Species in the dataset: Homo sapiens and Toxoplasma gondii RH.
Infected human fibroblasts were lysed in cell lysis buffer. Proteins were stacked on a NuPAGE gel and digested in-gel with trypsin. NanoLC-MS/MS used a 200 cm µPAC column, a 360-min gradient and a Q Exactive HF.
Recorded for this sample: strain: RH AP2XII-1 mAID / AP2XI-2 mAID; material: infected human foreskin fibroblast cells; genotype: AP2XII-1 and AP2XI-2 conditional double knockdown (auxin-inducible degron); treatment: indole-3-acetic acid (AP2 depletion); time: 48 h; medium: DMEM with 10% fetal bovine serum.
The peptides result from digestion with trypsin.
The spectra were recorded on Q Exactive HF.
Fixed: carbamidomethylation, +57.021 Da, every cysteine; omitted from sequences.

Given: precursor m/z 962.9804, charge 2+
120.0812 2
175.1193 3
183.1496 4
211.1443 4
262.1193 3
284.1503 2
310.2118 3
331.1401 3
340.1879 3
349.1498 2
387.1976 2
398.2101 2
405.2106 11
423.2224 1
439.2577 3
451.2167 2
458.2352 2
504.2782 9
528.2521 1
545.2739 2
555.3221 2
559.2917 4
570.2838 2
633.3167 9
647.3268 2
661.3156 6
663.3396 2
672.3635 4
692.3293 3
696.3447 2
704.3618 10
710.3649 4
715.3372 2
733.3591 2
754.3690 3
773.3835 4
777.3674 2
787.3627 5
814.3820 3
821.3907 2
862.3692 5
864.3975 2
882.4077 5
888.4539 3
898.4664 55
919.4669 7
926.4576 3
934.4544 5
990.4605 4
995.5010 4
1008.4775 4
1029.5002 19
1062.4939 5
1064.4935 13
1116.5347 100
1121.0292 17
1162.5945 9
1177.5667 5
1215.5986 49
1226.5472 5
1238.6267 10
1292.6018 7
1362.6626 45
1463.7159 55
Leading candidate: FNSLTFVSMPELTAPDR
Conf.: 99%
Mods: none
Molecular formula: C86H133N21O27S
Precursor error: +3.2 ppm
Matched intensity: 62%
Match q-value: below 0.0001
Neutral mass: 1923.946 Da
Assignments:
- 175.1193: y1
- 387.1976: y3
- 458.2352: y4
- 559.2917: y5
- 672.3635: y6
- 898.4664: y8
- 1029.5002: y9
- 1116.5347: y10
- 1215.5986: y11
- 1362.6626: y12
- 1463.7159: y13
- 262.1193: b2
- 349.1498: b3
- 331.1401: b3-H2O
- 545.2739: b5-H2O
- 692.3293: b6-H2O
- 340.1879: internal PEL
- 120.0812: F immonium